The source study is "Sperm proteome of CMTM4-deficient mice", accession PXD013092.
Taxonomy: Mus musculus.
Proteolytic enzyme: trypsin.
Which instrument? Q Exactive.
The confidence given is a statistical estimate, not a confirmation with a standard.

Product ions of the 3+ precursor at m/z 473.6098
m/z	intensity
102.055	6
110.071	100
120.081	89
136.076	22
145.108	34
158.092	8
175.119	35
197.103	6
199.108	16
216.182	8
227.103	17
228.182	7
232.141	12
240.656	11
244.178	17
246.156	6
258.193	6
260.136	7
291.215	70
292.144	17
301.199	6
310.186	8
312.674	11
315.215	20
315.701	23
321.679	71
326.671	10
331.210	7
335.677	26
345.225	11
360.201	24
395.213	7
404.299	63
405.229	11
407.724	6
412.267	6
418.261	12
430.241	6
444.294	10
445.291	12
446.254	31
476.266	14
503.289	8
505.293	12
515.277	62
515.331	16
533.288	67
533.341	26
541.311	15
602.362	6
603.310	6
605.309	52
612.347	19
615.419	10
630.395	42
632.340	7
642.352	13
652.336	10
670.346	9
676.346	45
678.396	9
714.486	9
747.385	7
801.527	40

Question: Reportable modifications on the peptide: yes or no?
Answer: Yes, report an iTRAQ 4-plex tag on the N-terminus, oxidation on M1 and an iTRAQ 4-plex tag on K10.

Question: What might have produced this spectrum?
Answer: [iTRAQ4plex]-M[Oxidation]IAEAIPELK[iTRAQ4plex] - 0.99

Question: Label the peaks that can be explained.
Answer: 102.06 is E immonium; 145.11 is intact tag; 291.22 is y1; 292.14 is b1; 315.70 is y4 2+; 404.30 is y2; 405.23 is b2; 412.27 is b3-CH4SO; 476.27 is b3; 515.33 is y3-H2O; 533.34 is y3; 541.31 is b4-CH4SO; 605.31 is b4; 612.35 is b5-CH4SO; 630.40 is y4; 676.35 is b5

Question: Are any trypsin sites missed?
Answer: No missed sites.

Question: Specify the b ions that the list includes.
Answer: b1, b2, b3, b4 and b5.